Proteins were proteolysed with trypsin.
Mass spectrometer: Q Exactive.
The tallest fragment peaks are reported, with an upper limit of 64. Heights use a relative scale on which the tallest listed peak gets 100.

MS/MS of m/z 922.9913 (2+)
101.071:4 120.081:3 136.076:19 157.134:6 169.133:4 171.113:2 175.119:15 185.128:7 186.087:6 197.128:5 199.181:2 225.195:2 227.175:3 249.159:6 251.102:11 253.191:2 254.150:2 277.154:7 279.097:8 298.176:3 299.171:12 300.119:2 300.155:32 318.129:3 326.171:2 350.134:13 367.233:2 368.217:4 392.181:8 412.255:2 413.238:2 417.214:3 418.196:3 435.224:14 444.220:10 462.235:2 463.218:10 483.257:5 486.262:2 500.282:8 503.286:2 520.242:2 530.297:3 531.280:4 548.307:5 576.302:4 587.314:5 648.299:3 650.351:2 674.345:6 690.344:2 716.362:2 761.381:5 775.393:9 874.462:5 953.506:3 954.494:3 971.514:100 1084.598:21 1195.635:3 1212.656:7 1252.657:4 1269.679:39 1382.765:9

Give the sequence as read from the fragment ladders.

The neutral mass calculated from the precursor m/z 922.9913 and charge 2+ is 1843.968 Da.

Beginning at water plus a proton (19.018), read the y ions from the C-terminus:
y1 175.119: +156.101 = R
y? 500.282: +325.163 = a gap, not read here
y? 587.314: +87.032 = S
y? 674.345: +87.031 = S
y? 775.393: +101.048 = T
y? 1084.598: +309.205 = a gap, not read here
y? 1212.656: +128.058 = Q
y? 1269.679: +57.023 = G
y? 1382.765: +113.086 = L/I
Whole peptide (MH+) minus the last y ion: 462.21 = a gap, not read here

b series, read from the N-terminus, beginning at a proton (1.007):
b2 185.128: +184.121 = a gap that could be A + L/I
b3 300.155: +115.027 = D
b4 463.218: +163.063 = Y
b5 576.302: +113.084 = L/I
b7 761.381: +185.079 = a gap that could be A + N, or G + Q
b8 874.462: +113.081 = L/I
b9 971.514: +97.052 = P

From b 971.514, y 775.393 and the neutral mass: 99.08 = V

Result: (184.121 Da)DYLGQLPVTSS(325.163 Da)R, incomplete where a mass is shown. Leu and Ile weigh the same, so both are written L.

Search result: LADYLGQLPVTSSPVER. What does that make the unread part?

LA weighs 184.121, for the gap of 184.121.
PVE weighs 325.164, for the gap of 325.163.
The whole peptide comes to 1843.968 Da, against 1843.968 measured.

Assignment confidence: 0.99
Interpreted peaks:
- y1, 175.119
- y4, 500.282
- y5, 587.314
- y6, 674.345
- y7, 775.393
- y9 2+, 486.262
- y10, 1084.598
- y11, 1212.656
- y12, 1269.679
- y13, 1382.765
- b2, 185.128
- b3, 300.155
- b4, 463.218
- b5, 576.302
- b7, 761.381
- b8, 874.462
- b9, 971.514
- y4-NH3, 483.257
- y11-NH3, 1195.635
- y12-NH3, 1252.657
- b9-H2O, 953.506
- b9-NH3, 954.494
- a2, 157.134
- a4, 435.224
- a5, 548.307
- int. PV-CO, 169.133
- int. LG, 171.113
- int. GQ, 186.087
- int. PV, 197.128
- int. YL-CO, 249.159
- int. DY-CO, 251.102
- int. YL, 277.154
- int. DY, 279.097
- int. PVT, 298.176
- int. LGQ, 299.171
- int. PVE, 326.171
- int. ADY, 350.134
- int. DYL, 392.181
- int. LGQL, 412.255
- int. YLGQ, 462.235
- imm(Q), 101.071
- imm(Y), 136.076